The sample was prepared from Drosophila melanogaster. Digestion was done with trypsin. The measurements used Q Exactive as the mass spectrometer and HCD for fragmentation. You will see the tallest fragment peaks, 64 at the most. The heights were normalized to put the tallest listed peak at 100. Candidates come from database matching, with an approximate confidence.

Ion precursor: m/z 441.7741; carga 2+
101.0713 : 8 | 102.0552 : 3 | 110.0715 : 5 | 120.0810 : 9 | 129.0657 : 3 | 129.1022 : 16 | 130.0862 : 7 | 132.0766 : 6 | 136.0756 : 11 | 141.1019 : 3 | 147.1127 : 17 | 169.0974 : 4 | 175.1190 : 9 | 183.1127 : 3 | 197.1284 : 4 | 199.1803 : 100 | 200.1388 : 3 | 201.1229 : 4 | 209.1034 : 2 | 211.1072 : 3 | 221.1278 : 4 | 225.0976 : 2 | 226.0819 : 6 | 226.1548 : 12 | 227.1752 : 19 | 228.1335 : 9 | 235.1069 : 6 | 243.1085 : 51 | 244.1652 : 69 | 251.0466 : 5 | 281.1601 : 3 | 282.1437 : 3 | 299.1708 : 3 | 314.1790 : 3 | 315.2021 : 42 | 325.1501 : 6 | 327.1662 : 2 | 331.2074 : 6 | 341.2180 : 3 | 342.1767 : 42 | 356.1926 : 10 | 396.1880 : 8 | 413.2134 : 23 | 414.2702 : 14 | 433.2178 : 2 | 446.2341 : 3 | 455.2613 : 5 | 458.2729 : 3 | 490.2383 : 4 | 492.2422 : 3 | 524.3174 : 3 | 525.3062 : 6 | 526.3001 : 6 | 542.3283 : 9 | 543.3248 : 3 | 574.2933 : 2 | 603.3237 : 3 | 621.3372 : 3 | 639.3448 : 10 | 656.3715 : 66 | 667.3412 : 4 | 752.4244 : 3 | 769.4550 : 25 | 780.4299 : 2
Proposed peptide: LLNQVAPK, probability 0.99
Molecular formula: C40H71N11O11; Mass error: +0.2 ppm; Intensity explained: 79%; Bonds covered: 7 of 7; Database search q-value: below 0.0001; Taxon: Drosophila melanogaster; Precursor neutral mass: 881.534 Da; Residues the ladder does not order: none
Marked peaks:
ion	m/z
a2+	199.1803
y2+	244.1652
y6+	656.3715
NQ internal	243.1085
y3+	315.2021
NQV internal	342.1767
y7+	769.4550
NQVA internal	413.2134
b2+	227.1752
y1+	147.1127
y1-H2O+	129.1022
y4+	414.2702
y2-H2O+	226.1548
y6-NH3+	639.3448
LNQ internal	356.1926
y5+	542.3283
LN internal	228.1335
Q immonium	101.0713
y1-NH3+	130.0862
y5-NH3+	525.3062
LNQV internal	455.2613
AP internal	169.0974
QVA internal	299.1708
AP-CO internal	141.1019
LN-CO internal	200.1388
y7-NH3+	752.4244
b3+	341.2180